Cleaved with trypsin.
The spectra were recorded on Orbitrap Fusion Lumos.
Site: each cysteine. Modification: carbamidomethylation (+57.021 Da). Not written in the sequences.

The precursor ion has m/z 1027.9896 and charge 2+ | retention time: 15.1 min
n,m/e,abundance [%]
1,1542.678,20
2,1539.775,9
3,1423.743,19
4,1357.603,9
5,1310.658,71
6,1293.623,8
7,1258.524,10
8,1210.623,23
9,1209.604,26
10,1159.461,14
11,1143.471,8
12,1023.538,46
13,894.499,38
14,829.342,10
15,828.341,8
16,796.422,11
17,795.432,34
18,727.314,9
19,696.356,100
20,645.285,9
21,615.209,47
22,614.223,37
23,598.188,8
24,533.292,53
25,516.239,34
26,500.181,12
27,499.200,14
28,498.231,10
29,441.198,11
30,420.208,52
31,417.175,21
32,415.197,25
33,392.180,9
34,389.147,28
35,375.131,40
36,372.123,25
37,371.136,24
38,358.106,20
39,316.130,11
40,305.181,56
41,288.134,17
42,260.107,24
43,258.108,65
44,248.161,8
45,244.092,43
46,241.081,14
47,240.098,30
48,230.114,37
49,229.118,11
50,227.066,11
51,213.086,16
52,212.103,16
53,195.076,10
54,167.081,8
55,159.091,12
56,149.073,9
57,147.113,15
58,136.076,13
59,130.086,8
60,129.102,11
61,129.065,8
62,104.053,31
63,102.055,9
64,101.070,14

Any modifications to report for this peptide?
The answer is no.

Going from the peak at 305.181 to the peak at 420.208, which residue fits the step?
Gap 115.027: aspartate (D), residue mass 115.027.

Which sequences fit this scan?
QEMQDITWEVVYLDGTK
ID confidence: 99%

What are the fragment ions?
101.070 (a1) | 102.055 (E immonium) | 104.053 (M immonium) | 129.102 (y1-H2O) | 130.086 (y1-NH3) | 136.076 (Y immonium) | 147.113 (y1) | 159.091 (W immonium) | 229.118 (int. DI) | 230.114 (a2) | 240.098 (b2-H2O) | 241.081 (b2-NH3) | 244.092 (int. QD) | 248.161 (y2) | 258.108 (b2) | 260.107 (int. MQ) | 288.134 (int. TW) | 305.181 (y3) | 316.130 (int. WE) | 371.136 (b3-H2O) | 372.123 (b3-NH3) | 375.131 (int. MQD) | 389.147 (b3) | 392.180 (int. YLD) | 415.197 (int. WEV) | 417.175 (int. TWE) | 420.208 (y4) | 499.200 (b4-H2O) | 500.181 (b4-NH3) | 533.292 (y5) | 614.223 (b5-H2O) | 615.209 (b5-NH3) | 696.356 (y6) | 727.314 (b6-H2O) | 795.432 (y7) | 829.342 (b7-NH3) | 894.499 (y8) | 1023.538 (y9) | 1143.471 (b9-H2O) | 1209.604 (y10) | 1293.623 (y11-NH3) | 1310.658 (y11) | 1423.743 (y12)

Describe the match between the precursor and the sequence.
Referenced to the computed m/z of 1027.9906, the error is -1.0 ppm.

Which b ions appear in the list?
b2 and b3.

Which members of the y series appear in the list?
y1, y2, y3, y4, y5, y6, y7, y8, y9, y10, y11 and y12.

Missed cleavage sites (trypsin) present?
Missed sites: 0.